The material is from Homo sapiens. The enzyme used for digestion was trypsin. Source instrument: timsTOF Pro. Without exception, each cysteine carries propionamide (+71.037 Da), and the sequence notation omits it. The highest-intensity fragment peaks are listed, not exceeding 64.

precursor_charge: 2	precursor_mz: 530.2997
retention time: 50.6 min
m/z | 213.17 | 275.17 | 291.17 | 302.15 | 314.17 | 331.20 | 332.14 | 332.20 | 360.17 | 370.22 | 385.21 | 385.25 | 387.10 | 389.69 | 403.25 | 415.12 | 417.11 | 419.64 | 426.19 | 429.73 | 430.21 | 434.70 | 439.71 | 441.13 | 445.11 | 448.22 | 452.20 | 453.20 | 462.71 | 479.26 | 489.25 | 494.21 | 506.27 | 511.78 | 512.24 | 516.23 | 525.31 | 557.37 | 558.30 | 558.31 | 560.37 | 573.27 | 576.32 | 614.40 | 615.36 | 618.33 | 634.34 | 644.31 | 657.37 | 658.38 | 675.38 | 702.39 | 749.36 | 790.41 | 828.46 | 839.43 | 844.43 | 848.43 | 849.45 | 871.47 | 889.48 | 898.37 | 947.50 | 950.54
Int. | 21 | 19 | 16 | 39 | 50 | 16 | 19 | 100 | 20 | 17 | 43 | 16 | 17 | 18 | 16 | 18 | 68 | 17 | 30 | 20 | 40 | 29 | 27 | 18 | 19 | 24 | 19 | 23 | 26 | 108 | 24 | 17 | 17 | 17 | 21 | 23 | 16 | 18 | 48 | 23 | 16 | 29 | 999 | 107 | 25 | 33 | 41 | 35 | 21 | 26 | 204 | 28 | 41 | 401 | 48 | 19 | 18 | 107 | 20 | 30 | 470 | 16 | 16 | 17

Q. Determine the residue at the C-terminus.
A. The residue is lysine (K).

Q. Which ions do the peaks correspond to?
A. 275.17 y3, 332.20 y4, 479.26 y5, 576.32 y6, 675.38 y7, 790.41 y8, 889.48 y9, 385.21 b4, 871.47 y9-H2O, 430.21 PFGGA internal

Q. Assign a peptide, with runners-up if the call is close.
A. {"AVVDVPFGGAK": 0.99}

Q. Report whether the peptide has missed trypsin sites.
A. Zero.